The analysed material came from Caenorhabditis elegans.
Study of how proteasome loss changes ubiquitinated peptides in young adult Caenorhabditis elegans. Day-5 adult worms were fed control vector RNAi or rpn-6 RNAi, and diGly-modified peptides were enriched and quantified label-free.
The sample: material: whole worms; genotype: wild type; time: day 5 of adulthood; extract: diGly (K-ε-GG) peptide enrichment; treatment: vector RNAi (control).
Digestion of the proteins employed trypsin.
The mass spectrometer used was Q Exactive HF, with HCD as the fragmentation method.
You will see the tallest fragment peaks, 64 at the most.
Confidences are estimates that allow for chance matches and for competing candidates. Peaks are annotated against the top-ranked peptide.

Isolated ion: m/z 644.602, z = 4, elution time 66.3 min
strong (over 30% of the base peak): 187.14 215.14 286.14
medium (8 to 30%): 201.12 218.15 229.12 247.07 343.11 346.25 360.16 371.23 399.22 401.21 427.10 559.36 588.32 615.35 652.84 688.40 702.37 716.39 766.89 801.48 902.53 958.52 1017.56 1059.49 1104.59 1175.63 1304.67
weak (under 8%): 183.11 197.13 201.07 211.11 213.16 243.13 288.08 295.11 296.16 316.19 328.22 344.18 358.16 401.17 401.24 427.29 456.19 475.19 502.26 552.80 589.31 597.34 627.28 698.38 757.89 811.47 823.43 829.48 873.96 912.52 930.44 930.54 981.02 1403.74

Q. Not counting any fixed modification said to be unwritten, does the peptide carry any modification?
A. Yes. What should be reported: a diglycine remnant of ubiquitin on K5.

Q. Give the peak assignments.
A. a2 (187.14); b2 (215.14); y2-NH3 (201.12); y6 (688.40); y10 (1104.59); int EV (229.12); y11 (1175.63); y7 (801.48); y13++ (702.37); y9 (1017.56); y12 (1304.67); y11++ (588.32); y12++ (652.84); y8 (902.53); y14++ (766.89); b5 (615.35); b6 (716.39); int TGK[GG] (401.21); y2 (218.15); y3 (346.25); y5 (559.36); b7 (829.48); int LE (243.13); y10++ (552.80); y16++ (873.96); b6-H2O (698.38); y14-H2O++ (757.89); y15++ (823.43); b7-H2O (811.47); int TLE (344.18); b5-H2O (597.34); y13 (1403.74); b8-H2O (912.52); int ITL (328.22); int TGK[GG]T (502.26); y18++ (981.02); int EV-H2O (211.11); b3 (316.19); b2-H2O (197.13); int EVE (358.16); y7++ (401.24)

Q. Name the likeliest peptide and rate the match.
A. TLTGK[GG]TITLEVEASDTIENVKAK (99%)

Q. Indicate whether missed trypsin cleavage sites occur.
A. 1 skipped, after K21.

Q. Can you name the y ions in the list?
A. y2, y3, y5, y6, y7, y8, y9, y10, y11, y12, y13, y14, y15, y16 and y18.

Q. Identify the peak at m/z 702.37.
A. m/z 702.37 is labelled y13++, which refers to the last 13 residues (VEASDTIENVKAK), charge 2+.